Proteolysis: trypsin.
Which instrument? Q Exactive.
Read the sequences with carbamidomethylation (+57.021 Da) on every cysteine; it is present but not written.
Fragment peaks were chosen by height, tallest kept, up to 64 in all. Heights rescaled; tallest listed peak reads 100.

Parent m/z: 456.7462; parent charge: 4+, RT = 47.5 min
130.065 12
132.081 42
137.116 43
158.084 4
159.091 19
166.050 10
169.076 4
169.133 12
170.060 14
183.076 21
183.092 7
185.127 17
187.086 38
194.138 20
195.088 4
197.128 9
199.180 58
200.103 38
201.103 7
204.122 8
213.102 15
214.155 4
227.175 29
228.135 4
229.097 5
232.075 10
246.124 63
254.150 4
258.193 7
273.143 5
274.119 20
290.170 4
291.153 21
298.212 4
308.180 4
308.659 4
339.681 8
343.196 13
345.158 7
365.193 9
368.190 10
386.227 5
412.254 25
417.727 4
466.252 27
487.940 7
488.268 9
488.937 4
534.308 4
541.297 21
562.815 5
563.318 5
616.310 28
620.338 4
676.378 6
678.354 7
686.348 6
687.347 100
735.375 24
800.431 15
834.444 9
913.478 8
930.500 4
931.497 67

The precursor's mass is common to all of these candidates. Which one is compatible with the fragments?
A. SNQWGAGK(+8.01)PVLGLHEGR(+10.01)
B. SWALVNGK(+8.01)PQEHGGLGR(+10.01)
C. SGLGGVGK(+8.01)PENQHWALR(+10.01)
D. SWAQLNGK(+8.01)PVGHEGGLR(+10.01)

D fits best. How many b and y ions does each candidate match? 3 for A, 7 for B, 2 for C and 17 for D.

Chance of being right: 99%
Identified fragments: imm(W) = 159.091 | y1 = 185.127 | int. GGL = 228.135 | a2 = 246.124 | int. PVG = 254.150 | b2 = 274.119 | y2 = 298.212 | int. NGK(+8.01) = 308.180 | y6(2+) = 339.681 | b3 = 345.158 | y7(2+) = 368.190 | y4 = 412.254 | y8(2+) = 417.727 | y9(2+) = 466.252 | y10(2+) = 534.308 | y5 = 541.297 | y11(2+) = 562.815 | y11(2+) M+1 = 563.318 | y13(2+) = 676.378 | y6 = 678.354 | y7 = 735.375 | y8 = 834.444 | y9-H2O = 913.478 | y9 = 931.497